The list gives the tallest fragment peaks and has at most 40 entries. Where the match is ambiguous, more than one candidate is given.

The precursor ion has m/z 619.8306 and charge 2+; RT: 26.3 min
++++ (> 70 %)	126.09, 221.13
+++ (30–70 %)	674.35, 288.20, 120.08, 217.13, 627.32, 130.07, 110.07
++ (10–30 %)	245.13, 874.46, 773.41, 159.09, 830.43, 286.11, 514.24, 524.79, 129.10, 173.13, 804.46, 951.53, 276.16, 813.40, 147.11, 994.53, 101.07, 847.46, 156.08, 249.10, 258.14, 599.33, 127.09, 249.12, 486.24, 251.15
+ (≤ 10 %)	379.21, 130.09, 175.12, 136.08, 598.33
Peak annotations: {"175.12": "y1 +R", "288.20": "y2 +L", "847.46": "y7", "994.53": "y8 +F", "245.13": "b2 +FP", "830.43": "y7-NH3", "217.13": "a2", "120.08": "imm F"}
First choice: FPFTTK[+43.0058]ADLR (prob. 35%)
Precursor neutral mass: 1237.647 Da

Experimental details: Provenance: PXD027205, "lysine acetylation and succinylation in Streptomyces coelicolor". The sample is from Streptomyces coelicolor. Experimental condition: strain: M145; material: mycelium cells; medium: TSB with 50 mM glucose; time: log phase, 2 days. The digest was prepared with trypsin. The peptide ions were fragmented by HCD; the mass spectrometer was Q Exactive HF-X.